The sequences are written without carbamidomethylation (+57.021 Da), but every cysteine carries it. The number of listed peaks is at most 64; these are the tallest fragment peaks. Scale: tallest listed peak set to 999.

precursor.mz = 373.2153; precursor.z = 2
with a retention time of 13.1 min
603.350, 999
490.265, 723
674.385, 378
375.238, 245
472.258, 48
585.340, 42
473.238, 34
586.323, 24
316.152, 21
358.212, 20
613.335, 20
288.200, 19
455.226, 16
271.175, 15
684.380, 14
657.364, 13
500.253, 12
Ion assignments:
y3 +SLR	375.238
y4 +D	490.265
y5 +L	603.350
y6 +A	674.385
y2-NH3	271.175
y3-NH3	358.212
y4-H2O	472.258
y4-NH3	473.238
y5-H2O	585.340
y5-NH3	586.323
y6-NH3	657.364
LDS internal	316.152
Proposed peptide: AALDSLR
Conf.: firm
Other possibilities: n/a
Formula: C31H56N10O11
Precursor mass error: +4.1 ppm
Cleavages seen: 4 of 6
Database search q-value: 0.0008
Order not shown by the fragments: S5-R7

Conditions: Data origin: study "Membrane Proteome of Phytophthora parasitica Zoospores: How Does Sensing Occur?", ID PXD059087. This one is from Phytophthora nicotianae. Sample conditions: material: zoospore flagella membrane fraction; time: zoospore stage; medium: V8 liquid medium, then 2% water agar for 7 days, zoospores released in water; extract: membrane-enriched (Mem-PER), SDS-PAGE gel band in-gel tryptic digest. Peptides were generated by digestion with trypsin. Measured on timsTOF Pro.